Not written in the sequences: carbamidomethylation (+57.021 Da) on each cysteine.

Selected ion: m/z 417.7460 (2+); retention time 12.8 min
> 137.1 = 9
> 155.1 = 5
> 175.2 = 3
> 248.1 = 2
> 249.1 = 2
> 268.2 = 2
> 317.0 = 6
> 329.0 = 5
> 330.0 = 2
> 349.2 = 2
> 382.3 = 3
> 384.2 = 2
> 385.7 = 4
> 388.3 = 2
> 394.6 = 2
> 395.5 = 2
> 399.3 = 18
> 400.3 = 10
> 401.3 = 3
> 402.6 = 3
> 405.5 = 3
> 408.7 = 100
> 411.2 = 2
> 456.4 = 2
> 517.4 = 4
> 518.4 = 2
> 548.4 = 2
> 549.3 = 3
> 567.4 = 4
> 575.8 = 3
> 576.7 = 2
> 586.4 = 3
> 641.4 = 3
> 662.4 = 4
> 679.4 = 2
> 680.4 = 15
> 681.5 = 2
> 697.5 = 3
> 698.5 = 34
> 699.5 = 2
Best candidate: K(+8)GGQGMIK(+8)
ID confidence: 0.99
Modified residues: a heavy SILAC label on K1 and a heavy SILAC label on K8
Formula: C22[13C]12H63N7[15N]4O10S
Monoisotopic mass: 833.4764 Da
Precursor mass error: +1.2 ppm
Intensity explained: 70%
Cleavages seen: 4 of 7
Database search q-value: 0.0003
Source protein: Urease accessory protein UreG (ureG, A6QJD3)
Protein positions: 134-141
Observed mass: 833.477 Da
Annotated peaks: 137.1 -> y1-H2O; 155.1 -> y1; 382.3 -> y3-NH3; 399.3 -> y3; 408.7 -> precursor-H2O++; 549.3 -> b6-H2O; 641.4 -> y6; 662.4 -> b7-H2O; 680.4 -> b7; 698.5 -> y7; 699.5 -> y7 13C

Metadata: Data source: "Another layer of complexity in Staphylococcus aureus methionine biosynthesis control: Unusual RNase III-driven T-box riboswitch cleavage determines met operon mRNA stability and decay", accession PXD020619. Sampled organism(s): Staphylococcus aureus subsp. aureus str. Newman. The protease used was trypsin. Method used for fragmentation: CID. Fragment m/z values are accurate only to about 0.5.